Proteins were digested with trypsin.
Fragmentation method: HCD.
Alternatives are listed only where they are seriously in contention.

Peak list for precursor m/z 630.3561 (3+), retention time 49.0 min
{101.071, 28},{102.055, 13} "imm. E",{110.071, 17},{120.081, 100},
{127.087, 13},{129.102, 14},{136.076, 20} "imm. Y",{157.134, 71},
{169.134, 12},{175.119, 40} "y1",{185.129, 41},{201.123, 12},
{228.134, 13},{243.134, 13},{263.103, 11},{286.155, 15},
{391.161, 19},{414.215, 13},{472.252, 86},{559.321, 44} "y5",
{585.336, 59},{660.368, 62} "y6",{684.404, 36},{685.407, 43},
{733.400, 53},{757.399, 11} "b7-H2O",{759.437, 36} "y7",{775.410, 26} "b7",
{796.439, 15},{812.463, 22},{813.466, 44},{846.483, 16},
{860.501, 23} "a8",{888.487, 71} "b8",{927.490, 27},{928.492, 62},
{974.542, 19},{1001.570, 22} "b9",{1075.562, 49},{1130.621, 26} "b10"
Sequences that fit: {"LYRPGTSILEVTGEVVR": 0.90}
Mods: none | Explained intensity: 30% | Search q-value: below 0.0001 | Observed mass: 1888.046 Da
Another precursor seems to contribute: ALFDQVLPAER (2+, m/z 629.84): 185.129 b2, 472.252 y4, 585.336 y5, 684.404 y6, 812.463 y7, 927.490 y8